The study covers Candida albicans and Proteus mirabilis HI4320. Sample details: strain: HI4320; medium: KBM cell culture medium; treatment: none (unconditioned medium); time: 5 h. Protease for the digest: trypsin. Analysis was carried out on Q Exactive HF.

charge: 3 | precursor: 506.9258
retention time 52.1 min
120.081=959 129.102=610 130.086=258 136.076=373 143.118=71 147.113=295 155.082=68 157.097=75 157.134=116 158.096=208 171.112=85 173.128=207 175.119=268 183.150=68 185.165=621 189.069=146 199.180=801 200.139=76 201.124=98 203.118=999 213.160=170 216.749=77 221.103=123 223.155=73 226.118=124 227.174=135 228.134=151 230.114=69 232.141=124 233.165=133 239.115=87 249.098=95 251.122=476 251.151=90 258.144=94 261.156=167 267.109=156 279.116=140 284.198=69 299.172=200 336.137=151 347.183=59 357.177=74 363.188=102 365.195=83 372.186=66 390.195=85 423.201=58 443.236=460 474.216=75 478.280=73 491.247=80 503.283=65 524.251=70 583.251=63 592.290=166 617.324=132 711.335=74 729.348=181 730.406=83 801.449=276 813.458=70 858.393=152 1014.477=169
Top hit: LIFMGVEHTQSEK
Conf.: very high, 99%
Next best: none found
Modified residues: none
Chemical formula: C67H107N17O21S
Calculated mass: 1517.7548 Da
Intensity explained: 36%
Observed mass: 1517.756 Da
Stretches of unproven order: F3-M4, G5-V6, S11-E12
Peak labels:
120.081  immonium F
199.180  a2
129.102  y1-H2O
147.113  y1
130.086  y1-NH3
729.348  y6
1014.477  y9
592.290  y5
858.393  y7
336.137  internal-FMG
227.174  b2
363.188  y3
258.144  y2-H2O
491.247  y4
474.216  y4-NH3
711.335  y6-H2O